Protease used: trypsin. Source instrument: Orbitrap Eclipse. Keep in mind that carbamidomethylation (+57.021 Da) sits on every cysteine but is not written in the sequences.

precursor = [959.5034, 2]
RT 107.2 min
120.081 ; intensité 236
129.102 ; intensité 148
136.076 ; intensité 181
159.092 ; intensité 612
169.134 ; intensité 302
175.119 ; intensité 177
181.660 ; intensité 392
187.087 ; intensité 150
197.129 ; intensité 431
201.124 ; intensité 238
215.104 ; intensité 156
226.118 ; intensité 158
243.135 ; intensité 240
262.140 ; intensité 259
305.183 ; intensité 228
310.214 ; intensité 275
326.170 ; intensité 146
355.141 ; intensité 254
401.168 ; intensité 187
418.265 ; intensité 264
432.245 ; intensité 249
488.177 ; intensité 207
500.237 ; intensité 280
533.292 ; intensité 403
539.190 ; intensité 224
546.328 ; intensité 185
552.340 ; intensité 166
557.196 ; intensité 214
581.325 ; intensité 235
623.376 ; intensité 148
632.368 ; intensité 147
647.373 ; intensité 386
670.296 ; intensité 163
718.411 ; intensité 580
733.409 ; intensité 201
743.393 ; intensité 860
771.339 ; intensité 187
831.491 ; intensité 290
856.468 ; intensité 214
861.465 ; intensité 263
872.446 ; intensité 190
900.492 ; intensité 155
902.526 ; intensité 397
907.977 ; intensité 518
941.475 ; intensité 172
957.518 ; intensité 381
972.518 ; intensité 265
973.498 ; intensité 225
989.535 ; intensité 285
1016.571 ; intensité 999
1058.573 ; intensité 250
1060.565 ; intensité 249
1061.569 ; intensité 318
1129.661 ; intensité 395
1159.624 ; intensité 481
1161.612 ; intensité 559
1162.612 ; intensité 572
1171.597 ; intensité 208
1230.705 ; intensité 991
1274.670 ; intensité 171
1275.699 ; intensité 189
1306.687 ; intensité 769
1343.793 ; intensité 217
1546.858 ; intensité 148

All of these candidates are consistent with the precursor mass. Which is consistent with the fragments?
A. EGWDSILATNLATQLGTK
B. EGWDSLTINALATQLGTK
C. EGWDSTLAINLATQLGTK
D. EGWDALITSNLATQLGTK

B = EGWDSLTINALATQLGTK. Per candidate, the matched b and y ions number 9 for A, 12 for B, 9 for C and 7 for D.

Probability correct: 99%
Peaks accounted for: 129.102 is y(1)-H2O; 159.092 is immonium W; 305.183 is y(3); 355.141 is b(3)-H2O; 418.265 is y(4); 488.177 is b(4); 546.328 is y(5); 557.196 is b(5)-H2O; 647.373 is y(6); 718.411 is y(7); 771.339 is b(7)-H2O; 831.491 is y(8); 902.526 is y(9); 1016.571 is y(10); 1129.661 is y(11); 1230.705 is y(12); 1343.793 is y(13)
Apparently also in the isolation window: LEPVIAAESGFSVTEAITAQQTVTGIDK, 3+, precursor 959.17. Ions: 243.135 is b(2); 262.140 is y(2); 432.245 is y(4); 533.292 is y(5); 552.340 is b(5); 623.376 is b(6); 733.409 is y(7); 861.465 is y(8); 1060.565 is y(10); 1161.612 is y(11)